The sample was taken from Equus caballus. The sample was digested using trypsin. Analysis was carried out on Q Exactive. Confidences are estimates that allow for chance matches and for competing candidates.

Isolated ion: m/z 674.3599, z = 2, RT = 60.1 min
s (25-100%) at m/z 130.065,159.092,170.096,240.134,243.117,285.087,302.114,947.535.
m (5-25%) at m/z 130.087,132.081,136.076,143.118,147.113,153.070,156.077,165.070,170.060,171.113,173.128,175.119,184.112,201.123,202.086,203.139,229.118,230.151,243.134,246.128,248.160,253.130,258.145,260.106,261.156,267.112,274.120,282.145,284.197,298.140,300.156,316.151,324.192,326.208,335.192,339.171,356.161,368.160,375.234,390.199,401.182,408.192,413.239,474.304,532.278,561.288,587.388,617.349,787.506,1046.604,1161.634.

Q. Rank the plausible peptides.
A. WDVC[Carbamidomethyl]LSIVSLR (99%)

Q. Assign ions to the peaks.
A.
immonium W 159.09
y1 175.12
a2 274.12
b2 302.11
y3 375.23
b3 401.18
y4 474.30
y5 587.39
y7 787.51
y8 947.54
y9 1046.60
y10 1161.63